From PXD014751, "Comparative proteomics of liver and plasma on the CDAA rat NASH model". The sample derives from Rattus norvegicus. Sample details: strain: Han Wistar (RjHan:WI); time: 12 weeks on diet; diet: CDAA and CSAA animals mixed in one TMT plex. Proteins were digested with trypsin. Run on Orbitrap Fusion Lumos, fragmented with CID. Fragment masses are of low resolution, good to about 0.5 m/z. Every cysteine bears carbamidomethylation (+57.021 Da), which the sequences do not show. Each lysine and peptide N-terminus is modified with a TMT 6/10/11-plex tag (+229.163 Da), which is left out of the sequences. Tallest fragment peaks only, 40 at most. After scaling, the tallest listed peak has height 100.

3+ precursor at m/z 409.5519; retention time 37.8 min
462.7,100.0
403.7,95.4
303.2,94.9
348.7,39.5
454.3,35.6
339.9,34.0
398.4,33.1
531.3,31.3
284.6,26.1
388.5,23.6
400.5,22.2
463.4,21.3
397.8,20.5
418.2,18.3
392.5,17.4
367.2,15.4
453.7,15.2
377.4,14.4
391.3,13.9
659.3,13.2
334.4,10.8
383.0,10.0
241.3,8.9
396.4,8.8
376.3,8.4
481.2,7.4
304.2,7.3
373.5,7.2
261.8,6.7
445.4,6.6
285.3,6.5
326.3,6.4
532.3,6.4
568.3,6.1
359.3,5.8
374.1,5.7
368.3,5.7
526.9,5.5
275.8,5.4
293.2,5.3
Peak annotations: y2 +QR 303.2 | y3 +D 418.2 | y4 +L 531.3 | y5 +Q 659.3 | b1 +H 367.2 | b2 +N 481.2 | b2^2 241.3 | b3 +S 568.3 | b3^2 284.6 | b4^2 +Q 348.7 | b6^2 +LD 462.7 | b7^2 +Q 526.9 | b4-18^2 339.9 | b5-18^2 396.4 | p-18^3 403.7 | y4 M+1 532.3
Peptide candidates:
1. HNSQLDQR: 99%
Elemental formula: C47[13C]4H84N17[15N]O17; Share of listed intensity explained: 62%; Backbone bonds with an ion: 7 of 7; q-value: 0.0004; Protein's organism: Rattus norvegicus; Specificity: one end was not made by the enzyme; Order not fixed by the main ion series: none